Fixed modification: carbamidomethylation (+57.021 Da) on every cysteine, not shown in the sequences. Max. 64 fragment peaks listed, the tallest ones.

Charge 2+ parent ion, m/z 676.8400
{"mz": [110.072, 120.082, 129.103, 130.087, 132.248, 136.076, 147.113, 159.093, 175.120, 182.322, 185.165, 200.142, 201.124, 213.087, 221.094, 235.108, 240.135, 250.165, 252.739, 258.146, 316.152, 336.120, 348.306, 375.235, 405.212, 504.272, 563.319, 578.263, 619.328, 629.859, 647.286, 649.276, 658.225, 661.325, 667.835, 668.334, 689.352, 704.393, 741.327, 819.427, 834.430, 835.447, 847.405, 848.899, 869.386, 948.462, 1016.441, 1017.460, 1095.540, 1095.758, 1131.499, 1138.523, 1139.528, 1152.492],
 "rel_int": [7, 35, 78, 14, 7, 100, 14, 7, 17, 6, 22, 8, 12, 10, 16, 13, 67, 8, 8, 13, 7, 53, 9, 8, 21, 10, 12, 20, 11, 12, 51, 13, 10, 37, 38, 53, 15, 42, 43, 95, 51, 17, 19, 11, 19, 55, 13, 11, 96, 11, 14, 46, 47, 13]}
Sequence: EKFEN[Deamidated]SIESLR
ID confidence: 0.99
Modifications: deamidation on N5
Precursor mass error: +2.6 ppm
Matched intensity: 39%
Cleavages seen: 7 of 10
Organism: Homo sapiens
Measured neutral mass: 1351.665 Da
Ion assignments:
120.082,imm(F)
175.120,y1
240.135,b2-H2O
258.146,b2
316.152,internal-N[Deamidated]SI
375.235,y3
405.212,b3
504.272,y4
649.276,b5
667.835,parent-H2O²⁺
668.334,parent-NH3²⁺
704.393,y6
819.427,y7
948.462,y8
1095.540,y9

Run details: Origin (species): Homo sapiens. For digestion, trypsin was used. The data were collected using HCD fragmentation.